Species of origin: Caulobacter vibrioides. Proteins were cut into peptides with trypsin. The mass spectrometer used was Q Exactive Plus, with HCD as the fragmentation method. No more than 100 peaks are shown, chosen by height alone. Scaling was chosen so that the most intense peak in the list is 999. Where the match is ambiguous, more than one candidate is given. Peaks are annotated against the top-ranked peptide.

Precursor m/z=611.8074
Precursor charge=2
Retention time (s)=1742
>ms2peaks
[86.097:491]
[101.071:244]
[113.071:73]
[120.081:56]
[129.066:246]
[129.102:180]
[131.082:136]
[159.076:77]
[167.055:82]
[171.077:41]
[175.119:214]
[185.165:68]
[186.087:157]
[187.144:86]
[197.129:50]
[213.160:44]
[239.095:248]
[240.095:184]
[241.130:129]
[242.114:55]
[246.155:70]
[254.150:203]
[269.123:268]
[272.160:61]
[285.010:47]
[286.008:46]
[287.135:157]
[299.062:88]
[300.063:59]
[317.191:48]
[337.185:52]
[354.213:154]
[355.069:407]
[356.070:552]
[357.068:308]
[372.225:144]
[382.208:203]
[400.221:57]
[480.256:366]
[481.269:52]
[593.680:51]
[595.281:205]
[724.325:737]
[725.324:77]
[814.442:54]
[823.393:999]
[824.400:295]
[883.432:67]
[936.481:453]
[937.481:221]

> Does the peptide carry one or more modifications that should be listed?
The answer is no.

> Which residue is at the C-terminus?
Residue: arginine (R).

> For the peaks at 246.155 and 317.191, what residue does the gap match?
Observed 71.036, residue mass 71.037, matched to alanine (A).

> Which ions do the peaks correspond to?
175.12 y1; 246.16 y2; 317.19 y3; 480.26 y4; 595.28 y5; 724.33 y6; 823.39 y7; 936.48 y8; 129.07 b2; 186.09 b3; 287.14 b4; 400.22 b5; 269.12 b4-H2O; 382.21 b5-H2O; 101.07 a2; 372.23 a5; 131.08 int GT-CO; 159.08 int GT; 185.17 int LV-CO; 213.16 int LV; 254.15 int GTL-H2O; 272.16 int GTL; 86.10 imm L/I; 725.32 y6+i; 824.40 y7+i; 937.48 y8+i

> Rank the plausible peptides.
GAGTLVEDYAAR
Probability: 99%
Other possibilities: none

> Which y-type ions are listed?
y1, y2, y3, y4, y5, y6, y7 and y8.